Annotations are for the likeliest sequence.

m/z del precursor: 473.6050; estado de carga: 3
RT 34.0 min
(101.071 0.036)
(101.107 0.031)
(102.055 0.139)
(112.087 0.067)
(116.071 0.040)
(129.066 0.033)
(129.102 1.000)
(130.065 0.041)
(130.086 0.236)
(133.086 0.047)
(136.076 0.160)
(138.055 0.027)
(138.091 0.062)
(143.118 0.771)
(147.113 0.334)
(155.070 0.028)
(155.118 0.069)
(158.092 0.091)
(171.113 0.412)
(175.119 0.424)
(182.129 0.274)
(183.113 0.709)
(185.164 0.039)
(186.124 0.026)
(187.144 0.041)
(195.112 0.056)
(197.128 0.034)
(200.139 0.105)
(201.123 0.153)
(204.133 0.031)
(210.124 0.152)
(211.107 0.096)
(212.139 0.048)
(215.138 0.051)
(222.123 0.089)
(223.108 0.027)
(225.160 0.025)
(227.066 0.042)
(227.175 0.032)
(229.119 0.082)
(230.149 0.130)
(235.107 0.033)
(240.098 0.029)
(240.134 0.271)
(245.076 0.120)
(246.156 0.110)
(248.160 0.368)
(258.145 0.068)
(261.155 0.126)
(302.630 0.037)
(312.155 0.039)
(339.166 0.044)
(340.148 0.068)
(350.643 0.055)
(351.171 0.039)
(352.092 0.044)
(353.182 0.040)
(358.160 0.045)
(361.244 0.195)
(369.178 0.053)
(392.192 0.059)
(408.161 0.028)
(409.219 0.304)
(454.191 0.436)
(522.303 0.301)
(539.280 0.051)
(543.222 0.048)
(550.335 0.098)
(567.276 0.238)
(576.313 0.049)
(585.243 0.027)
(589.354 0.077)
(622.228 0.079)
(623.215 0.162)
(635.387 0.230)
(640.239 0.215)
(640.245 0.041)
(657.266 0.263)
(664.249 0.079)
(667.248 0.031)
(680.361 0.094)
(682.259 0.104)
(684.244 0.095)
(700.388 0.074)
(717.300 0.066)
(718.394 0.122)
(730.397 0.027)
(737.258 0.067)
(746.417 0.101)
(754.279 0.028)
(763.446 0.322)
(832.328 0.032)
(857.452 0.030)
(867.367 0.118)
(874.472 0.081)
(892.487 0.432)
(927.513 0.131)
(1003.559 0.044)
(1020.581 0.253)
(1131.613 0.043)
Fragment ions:
* 101.071 = immonium Q
* 101.107 = immonium K
* 102.055 = immonium E
* 112.087 = immonium R-NH3
* 136.076 = immonium Y
* 143.118 = a2
* 158.092 = y1-NH3
* 171.113 = b2
* 175.119 = y1
* 246.156 = y2
* 392.192 = y3-NH3
* 409.219 = y3
* 522.303 = y4
* 635.387 = y5
* 746.417 = y6-NH3
* 763.446 = y6
* 874.472 = y7-H2O
* 892.487 = y7
* 1003.559 = y8-NH3
* 1020.581 = y8
* 1131.613 = y9-H2O
Candidate: VAVEKEQLLYAR
P(correct): 0.99
Elemental formula: C64H107N17O19
Precursor mass error: +0.2 ppm
Intensity explained: 34%
Species: Priestia megaterium
Neutral mass: 1417.793 Da
Order not fixed by the main ion series: V1-A2, V3-E4

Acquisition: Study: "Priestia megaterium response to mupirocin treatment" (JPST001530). Derived from Priestia megaterium NBRC 15308 = ATCC 14581. Recorded for this sample: strain: NBRC 15308 (ATCC 14581). Cleaved with trypsin. Spectra from Q Exactive.